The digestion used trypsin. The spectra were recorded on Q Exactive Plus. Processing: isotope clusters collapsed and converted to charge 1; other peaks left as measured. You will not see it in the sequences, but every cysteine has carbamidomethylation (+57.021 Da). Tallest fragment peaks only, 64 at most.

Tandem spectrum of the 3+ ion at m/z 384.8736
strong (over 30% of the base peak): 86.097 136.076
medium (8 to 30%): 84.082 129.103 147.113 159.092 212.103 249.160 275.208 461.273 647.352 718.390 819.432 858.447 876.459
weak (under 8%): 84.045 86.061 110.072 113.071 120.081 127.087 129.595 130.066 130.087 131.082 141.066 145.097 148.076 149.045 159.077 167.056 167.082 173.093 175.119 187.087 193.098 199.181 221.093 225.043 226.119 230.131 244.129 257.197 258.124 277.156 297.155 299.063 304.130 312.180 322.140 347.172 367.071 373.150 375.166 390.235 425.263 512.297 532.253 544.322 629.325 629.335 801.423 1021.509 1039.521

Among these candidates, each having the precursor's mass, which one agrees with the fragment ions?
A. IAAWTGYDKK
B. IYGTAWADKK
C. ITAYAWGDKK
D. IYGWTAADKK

Chosen: B (IYGTAWADKK). In terms of matched b and y ions, the counts are 5 for A, 10 for B, 4 for C and 8 for D.

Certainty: 0.99
Peak assignments: 84.082 K-NH3 immonium; 86.097 L/I immonium; 129.103 y1-H2O; 129.595 y2-NH3(2+); 130.087 y1-NH3; 131.082 int. GT-CO; 136.076 Y immonium; 141.066 int. GT-H2O; 145.097 int. TA-CO; 147.113 y1; 159.077 int. GT; 159.092 W immonium; 173.093 int. TA; 193.098 int. YG-CO; 221.093 int. YG; 230.131 int. AW-CO; 244.129 int. DK; 249.160 a2; 257.197 y2-H2O; 258.124 int. AW; 275.208 y2; 277.156 b2; 304.130 int. YGT-H2O; 322.140 int. YGT; 373.150 int. WAD; 390.235 y3; 461.273 y4; 647.352 y5; 718.390 y6; 801.423 y7-H2O; 819.432 y7; 858.447 y8-H2O; 876.459 y8; 1021.509 y9-H2O; 1039.521 y9